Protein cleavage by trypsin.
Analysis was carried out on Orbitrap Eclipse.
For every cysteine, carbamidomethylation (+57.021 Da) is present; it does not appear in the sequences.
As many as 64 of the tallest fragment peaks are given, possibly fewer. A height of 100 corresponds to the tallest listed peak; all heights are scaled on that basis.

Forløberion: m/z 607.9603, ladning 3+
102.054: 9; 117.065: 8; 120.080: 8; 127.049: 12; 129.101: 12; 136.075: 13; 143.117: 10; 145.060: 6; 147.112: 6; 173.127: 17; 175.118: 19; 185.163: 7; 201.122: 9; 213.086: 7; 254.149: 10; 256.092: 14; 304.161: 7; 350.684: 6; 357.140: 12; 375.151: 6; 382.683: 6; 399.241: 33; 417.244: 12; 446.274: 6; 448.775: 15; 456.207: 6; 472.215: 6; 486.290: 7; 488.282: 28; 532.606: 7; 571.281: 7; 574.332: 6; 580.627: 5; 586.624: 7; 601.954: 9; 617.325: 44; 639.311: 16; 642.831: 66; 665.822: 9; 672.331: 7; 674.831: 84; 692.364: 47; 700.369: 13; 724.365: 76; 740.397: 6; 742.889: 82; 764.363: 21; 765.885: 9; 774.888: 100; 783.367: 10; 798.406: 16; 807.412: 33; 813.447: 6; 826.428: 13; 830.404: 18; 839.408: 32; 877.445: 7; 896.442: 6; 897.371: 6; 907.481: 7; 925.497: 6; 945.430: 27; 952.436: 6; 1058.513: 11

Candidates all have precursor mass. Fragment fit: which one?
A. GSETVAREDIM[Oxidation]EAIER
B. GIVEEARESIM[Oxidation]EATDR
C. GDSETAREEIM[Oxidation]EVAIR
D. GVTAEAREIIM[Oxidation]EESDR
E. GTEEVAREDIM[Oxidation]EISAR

A, which is GSETVAREDIM[Oxidation]EAIER. The number of matched b and y ions is 18 for A, 1 for B, 1 for C, 1 for D and 2 for E.

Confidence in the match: high
Explained peaks:
175.118 → y1 +R
304.161 → y2 +E
417.244 → y3 +I
488.282 → y4 +A
617.325 → y5 +E
764.363 → y6 +M[Oxidation]
382.683 → y6^2
877.445 → y7 +I
639.311 → y10^2 +RED
674.831 → y11^2 +A
724.365 → y12^2 +V
774.888 → y13^2 +T
839.408 → y14^2 +E
145.060 → b2 +GS
375.151 → b4 +ET
830.404 → b8
945.430 → b9 +D
1058.513 → b10 +I
350.684 → y6-CH4SO^2
813.447 → y7-CH4SO
642.831 → y11-CH4SO^2
665.822 → y11-H2O^2
692.364 → y12-CH4SO^2
742.889 → y13-CH4SO^2
765.885 → y13-H2O^2
807.412 → y14-CH4SO^2
127.049 → b2-H2O
256.092 → b3-H2O
357.140 → b4-H2O
456.207 → b5-H2O
117.065 → a2
586.624 → precursor-CH4SO^3
601.954 → precursor-H2O^3
173.127 → internal-TV-CO
201.122 → internal-TV
472.215 → internal-ARED
102.054 → immonium E